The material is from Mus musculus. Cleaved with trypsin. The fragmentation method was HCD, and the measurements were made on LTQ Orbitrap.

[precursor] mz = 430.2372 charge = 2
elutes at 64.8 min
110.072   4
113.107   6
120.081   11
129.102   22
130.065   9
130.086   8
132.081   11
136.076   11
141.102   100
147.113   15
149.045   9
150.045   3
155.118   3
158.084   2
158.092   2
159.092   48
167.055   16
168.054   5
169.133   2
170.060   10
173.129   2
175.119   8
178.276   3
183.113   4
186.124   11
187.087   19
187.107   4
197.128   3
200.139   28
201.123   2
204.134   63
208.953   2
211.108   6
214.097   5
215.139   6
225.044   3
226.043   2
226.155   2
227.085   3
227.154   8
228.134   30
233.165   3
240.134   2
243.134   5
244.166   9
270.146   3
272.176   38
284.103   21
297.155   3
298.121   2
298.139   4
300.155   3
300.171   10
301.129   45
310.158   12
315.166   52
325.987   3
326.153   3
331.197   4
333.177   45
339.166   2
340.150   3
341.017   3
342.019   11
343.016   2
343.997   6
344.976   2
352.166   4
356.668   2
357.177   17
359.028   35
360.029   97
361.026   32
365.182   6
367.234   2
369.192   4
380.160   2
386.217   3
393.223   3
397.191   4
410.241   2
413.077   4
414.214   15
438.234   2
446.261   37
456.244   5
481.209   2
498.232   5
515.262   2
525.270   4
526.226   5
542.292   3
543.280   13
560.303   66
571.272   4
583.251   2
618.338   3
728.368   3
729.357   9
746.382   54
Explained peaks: 560.303: y5, 204.134: y2, 746.382: y6, 315.166: y3-H2O, 159.092: W immonium, 333.177: y3, 272.176: a2, 446.261: y4, 129.102: y1-H2O, 357.177: int(NLE), 147.113: y1, 414.214: b3, 543.280: y5-NH3, 186.124: y2-H2O, 300.171: b2, 729.357: y6-NH3, 130.086: y1-NH3, 365.182: y6-NH3++, 187.107: y2-NH3, 397.191: b3-NH3, 542.292: y5-H2O, 386.217: a3, 728.368: y6-H2O, 300.155: int(LEG), 339.166: int(NLE-H2O)
Potential peptides:
1. IWNLEGK | almost certain
Calculated monoisotopic mass: 858.4600 Da
Precursor mass error: -0.1 ppm
Bond coverage: 6 of 6
From protein: Nucleoporin Nup37 (Nup37, Q9CWU9)
Position in protein: 151-157
Protein's organism: Mus musculus